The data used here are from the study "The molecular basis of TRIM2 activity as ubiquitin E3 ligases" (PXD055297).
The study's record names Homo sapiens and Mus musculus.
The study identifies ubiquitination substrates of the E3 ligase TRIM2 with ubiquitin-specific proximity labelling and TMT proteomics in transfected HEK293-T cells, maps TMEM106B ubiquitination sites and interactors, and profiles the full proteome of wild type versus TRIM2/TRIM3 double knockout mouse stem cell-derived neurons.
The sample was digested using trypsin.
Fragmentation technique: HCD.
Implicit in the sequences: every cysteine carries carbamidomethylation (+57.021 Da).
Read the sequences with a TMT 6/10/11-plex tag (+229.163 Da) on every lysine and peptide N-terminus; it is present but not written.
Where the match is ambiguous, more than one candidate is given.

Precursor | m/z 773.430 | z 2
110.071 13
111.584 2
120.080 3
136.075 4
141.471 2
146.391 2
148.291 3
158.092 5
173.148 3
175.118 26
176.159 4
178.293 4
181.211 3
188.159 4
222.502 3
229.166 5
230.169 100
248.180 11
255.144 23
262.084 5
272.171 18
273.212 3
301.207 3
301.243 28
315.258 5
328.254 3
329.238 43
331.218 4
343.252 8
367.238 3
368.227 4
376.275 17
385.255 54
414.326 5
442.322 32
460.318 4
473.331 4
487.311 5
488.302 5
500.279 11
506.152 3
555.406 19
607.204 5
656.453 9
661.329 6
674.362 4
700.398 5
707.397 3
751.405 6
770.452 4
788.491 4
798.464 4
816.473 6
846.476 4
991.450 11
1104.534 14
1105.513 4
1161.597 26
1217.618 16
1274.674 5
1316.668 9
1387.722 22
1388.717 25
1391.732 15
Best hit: VIITCTEDLPR, secure
Modifications: only the fixed ones; Matched intensity: 64%; Bonds covered: 8 of 10; From protein: Mediator of DNA damage checkpoint protein 1 (Mdc1, Q5PSV9); Residues: 1656-1666; Protein's organism: Mus musculus; Precursor neutral mass: 1544.845 Da; Residues whose order the peaks leave open: C5-E7
Labelled peaks:
y(1)-NH3 158.092
y(1) 175.118
whole tag 230.169
y(2)-NH3 255.144
TC internal 262.084
y(2) 272.171
a(1) 301.243
b(1) 329.238
y(3)-NH3 368.227
y(3) 385.255
a(2) 414.326
b(2) 442.322
y(4) 500.279
CTED internal 506.152
b(3) 555.406
b(4) 656.453
y(8) 991.450
y(9) 1104.534
b(8) 1161.597
y(10) 1217.618
b(9) 1274.674